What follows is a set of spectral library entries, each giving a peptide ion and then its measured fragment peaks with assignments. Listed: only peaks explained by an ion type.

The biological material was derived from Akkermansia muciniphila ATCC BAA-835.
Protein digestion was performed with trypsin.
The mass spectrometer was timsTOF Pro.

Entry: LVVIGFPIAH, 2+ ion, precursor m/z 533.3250
213.159 84 b2
227.112 23 y2
312.229 199 b3
340.202 20 y3
377.715 19 y7++
415.230 24 IGFP internal
427.245 49 y8++
437.250 551 y4
584.317 229 y5
641.336 999 y6
754.423 670 y7
853.489 612 y8
ID confidence: confident, 99%

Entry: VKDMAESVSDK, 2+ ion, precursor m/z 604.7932
228.169 11 b2
262.139 13 y2
325.186 11 b3-H2O
343.197 37 b3
349.171 29 y3
448.238 26 y4
474.238 21 b4
535.268 67 y5
545.275 14 b5
595.785 26 prec-H2O++
596.284 29 prec-NH3++
646.300 13 y6-H2O
664.311 59 y6
674.310 14 b6
735.350 72 y7
761.346 14 b7
842.409 17 b8-H2O
860.407 12 b8
866.390 69 y8
963.401 33 y9-H2O
981.416 253 y9
1091.494 36 y10-H2O
1109.509 356 y10
1208.579 999 prec
ID confidence: confident, 99%